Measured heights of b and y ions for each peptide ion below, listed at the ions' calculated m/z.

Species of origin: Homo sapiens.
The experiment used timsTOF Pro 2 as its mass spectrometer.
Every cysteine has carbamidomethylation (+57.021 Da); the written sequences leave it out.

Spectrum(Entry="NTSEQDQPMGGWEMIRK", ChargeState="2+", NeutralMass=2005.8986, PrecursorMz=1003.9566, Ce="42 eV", mz_array=[547.338,560.231,675.258,803.317,976.503,1031.410,1145.453,1204.597,1332.655,1591.615], intensity_array=[856,476,999,721,420,71,373,975,357,460], assignment=["y4","b5","b6","b7","y8","b9","b11","y10","y11","b14"])

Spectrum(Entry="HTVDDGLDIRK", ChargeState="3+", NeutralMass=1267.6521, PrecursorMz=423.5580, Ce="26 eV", mz_array=[239.114,266.166,303.214,338.182,351.219,408.732,416.298,453.209,466.246,515.780,531.325,561.781,566.304,568.236,625.258,644.409,701.430,738.342,816.457,853.369,931.484], intensity_array=[263,379,637,192,398,351,889,763,442,241,719,307,335,340,999,200,203,285,170,206,154], assignment=["b2","y4++","y2","b3","y6++","y7++","y3","b4","y8++","y9++","y4","b10++","y10++","b5","b6","y5","y6","b7","y7","b8","y8"])

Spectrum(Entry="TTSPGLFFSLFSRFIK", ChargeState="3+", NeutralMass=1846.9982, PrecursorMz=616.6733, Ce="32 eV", mz_array=[407.265,563.366,572.829,646.364,650.398,731.416,779.943,797.467,823.459,910.551,997.583,1144.651,1291.720,1404.804,1461.825], intensity_array=[377,442,542,688,427,482,592,999,984,256,512,301,246,336,291], assignment=["y3","y4","y9++","y10++","y5","y12++","y13++","y6","y14++","y7","y8","y9","y10","y11","y12"])

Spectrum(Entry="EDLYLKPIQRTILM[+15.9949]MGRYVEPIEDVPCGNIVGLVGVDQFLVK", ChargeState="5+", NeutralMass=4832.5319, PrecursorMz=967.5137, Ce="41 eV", mz_array=[358.161,359.265,587.845,634.308,634.392,679.377,749.419,762.403,848.488,905.509,907.995,957.529,1004.578,1079.564,1117.662,1119.592,1174.683,1233.648,1273.751,1460.751,1510.285], intensity_array=[748,407,353,832,532,479,557,323,341,383,939,515,604,54,275,766,999,610,377,251,419], assignment=["b3","y3","y11++","b5","y5","b11++","y6","b6","y7","y8","y17++","y18++","y9","y20++","y10","b18++","y11","b20++","y12","b24++","b25++"])

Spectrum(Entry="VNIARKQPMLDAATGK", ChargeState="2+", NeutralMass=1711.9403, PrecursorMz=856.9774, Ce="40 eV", mz_array=[305.182,376.219,447.256,810.494,903.460,1038.588,1266.699], intensity_array=[861,999,568,192,733,431,541], assignment=["y3","y4","y5","b7","y9","b9","b11"])

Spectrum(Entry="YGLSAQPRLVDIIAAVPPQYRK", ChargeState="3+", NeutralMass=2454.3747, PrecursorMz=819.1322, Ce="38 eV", mz_array=[303.214,346.198,394.724,444.259,466.277,479.777,515.296,571.838,600.822,620.304,657.364,691.389,713.906,735.427,749.425,784.943,788.441,834.478,887.510,918.546,958.547,982.576,986.542,1029.584,1085.610,1142.668,1200.637,1313.721,1568.880], intensity_array=[321,375,999,393,398,502,420,764,389,289,610,199,633,249,560,420,669,249,565,393,366,619,149,439,398,344,466,81,149], assignment=["y2","y5++","y6++","y7++","y3","y8++","y9++","y10++","b11++","b6","b12++","y5","b13++","y13++","b14++","b15++","y6","b16++","y7","y16++","y8","y17++","b9","y9","b10","y10","b11","b12","b15"])

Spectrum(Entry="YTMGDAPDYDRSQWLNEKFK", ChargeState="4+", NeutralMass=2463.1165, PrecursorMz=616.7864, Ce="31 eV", mz_array=[265.118,276.163,422.276,453.180,551.319,568.207,639.244,665.362,668.362,778.446,807.407,864.921,900.388,913.447,948.966,964.525,1006.479,1034.990,1100.510,1500.606], intensity_array=[717,390,512,604,419,648,171,463,288,468,468,590,478,804,497,214,54,999,473,44], assignment=["b2","y4++","y3","b4","y4","b5","b6","y5","y10++","y6","y12++","y13++","b15++","y14++","y15++","y7","y16++","y17++","y18++","b13"])

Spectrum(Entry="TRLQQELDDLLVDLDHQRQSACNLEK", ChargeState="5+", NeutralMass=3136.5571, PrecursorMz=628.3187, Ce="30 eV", mz_array=[258.156,314.182,371.240,378.704,389.239,492.759,499.299,503.282,550.273,553.275,606.815,617.304,627.357,663.313,685.833,734.350,743.347,756.400,799.889,821.382,857.402,869.484,906.937,949.441,963.479,1020.021,1099.538,1135.047,1212.622,1485.686], intensity_array=[280,288,200,587,176,273,425,202,354,238,235,491,372,132,280,163,242,682,205,196,491,101,999,187,348,158,258,280,242,88], assignment=["b2","b5++","b3","b6++","y3","b8++","b4","y4","b9++","y9++","b10++","y10++","b5","y5","y11++","y6","y12++","b6","y13++","y7","y14++","b7","y15++","y8","y16++","y17++","b9","y19++","b10","y12"])

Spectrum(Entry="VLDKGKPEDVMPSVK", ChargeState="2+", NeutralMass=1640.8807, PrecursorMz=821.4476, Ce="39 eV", mz_array=[430.266,456.282,513.303,641.398,660.375,775.402,867.493,982.520,1001.497,1186.614,1212.629,1429.736], intensity_array=[999,434,191,283,408,335,467,355,427,434,408,223], assignment=["y4","b4","b5","b6","y6","y7","b8","b9","y9","y11","b11","y13"])

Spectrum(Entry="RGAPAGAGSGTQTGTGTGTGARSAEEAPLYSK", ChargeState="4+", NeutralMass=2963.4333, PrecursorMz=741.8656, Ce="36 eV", mz_array=[319.672,363.188,382.220,397.208,442.223,453.257,504.256,506.252,510.278,510.292,547.772,556.776,581.315,607.345,635.810,638.337,678.382,725.369,743.356,768.886,782.390,819.410,847.921,883.438,898.445,926.955,977.479,1011.497,1041.509,1092.032,1094.536], intensity_array=[664,596,633,627,608,924,230,583,819,496,732,540,999,465,645,323,354,360,552,571,62,546,620,633,583,751,720,186,428,571,447], assignment=["b8++","b9++","b4","y3","b11++","b5","y9++","b12++","b6","y4","y10++","b13++","b7","y5","b15++","b8","y6","b9","b18++","y15++","b10","y16++","y17++","b11","y18++","y19++","y20++","b12","y21++","y22++","y10"])

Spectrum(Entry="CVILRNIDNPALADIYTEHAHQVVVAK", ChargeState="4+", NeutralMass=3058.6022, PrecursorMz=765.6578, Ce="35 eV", mz_array=[218.150,260.106,317.218,321.691,373.190,378.713,416.287,435.255,486.274,492.768,494.788,515.355,549.790,559.309,598.316,609.833,633.835,642.376,643.414,690.377,691.365,725.895,747.907,756.419,780.473,783.409,805.420,840.939,851.510,869.503,897.481,932.999,972.006,981.526,984.530,988.569,1038.547,1096.061,1098.572,1117.611,1218.659,1266.662,1381.722,1494.806,1680.870], intensity_array=[83,290,261,141,138,181,132,386,92,494,188,93,747,209,51,113,167,145,185,29,163,154,104,186,138,130,164,338,146,138,999,99,74,200,387,106,124,126,480,66,114,71,68,137,37], assignment=["y2","b2","y3","b5++","b3","b6++","y4","b7++","b4","b8++","y9++","y5","b9++","y10++","b10++","y11++","b11++","b5","y6","b12++","y12++","b13++","y13++","b6","y7","b14++","y14++","y15++","y8","b7","y16++","y17++","b17++","y18++","b8","y9","y19++","y20++","b9","y10","y11","b11","y12","y13","y15"])

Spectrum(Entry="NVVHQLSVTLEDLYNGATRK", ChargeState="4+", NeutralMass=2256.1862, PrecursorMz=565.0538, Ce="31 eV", mz_array=[289.656,323.685,389.714,404.262,405.217,450.246,461.759,475.299,489.772,519.272,532.320,578.305,583.794,640.336,646.363,690.859,691.389,740.394,778.421,809.426,840.452,877.489,904.481,922.510,978.537,1022.545,1037.537,1091.621,1166.580,1279.664,1380.712], intensity_array=[474,395,334,305,455,245,344,410,391,474,404,232,140,643,999,566,239,379,547,385,223,328,89,449,137,102,538,235,325,226,194], assignment=["b5++","y6++","b7++","y3","y7++","b4","y8++","y4","b9++","y9++","y5","b5","y10++","y11++","y6","y12++","b6","y13++","b7","y7","y15++","b8","y16++","y8","b9","y18++","y9","b10","y10","y11","y12"])

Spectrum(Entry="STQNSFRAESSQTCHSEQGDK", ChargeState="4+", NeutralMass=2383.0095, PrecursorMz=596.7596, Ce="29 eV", mz_array=[411.199,598.271,663.294,665.289,746.802,800.353,977.421,1061.432], intensity_array=[492,999,468,312,765,341,307,146], assignment=["b7++","b11++","y6","b6","y13++","y7","y17++","y9"])

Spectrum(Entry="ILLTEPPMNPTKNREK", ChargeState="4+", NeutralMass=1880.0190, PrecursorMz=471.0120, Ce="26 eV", mz_array=[340.259,436.751,441.307,493.773,546.299,559.293,570.350,607.819,656.346,667.403,674.394,720.867,775.442,827.933,872.495,986.538,1117.578,1214.631], intensity_array=[670,999,909,284,593,780,348,793,928,541,290,947,477,844,644,432,490,632], assignment=["b3","y7++","b4","y8++","y4","y9++","b5","y10++","y11++","b6","y5","y12++","y6","y14++","y7","y8","y9","y10"])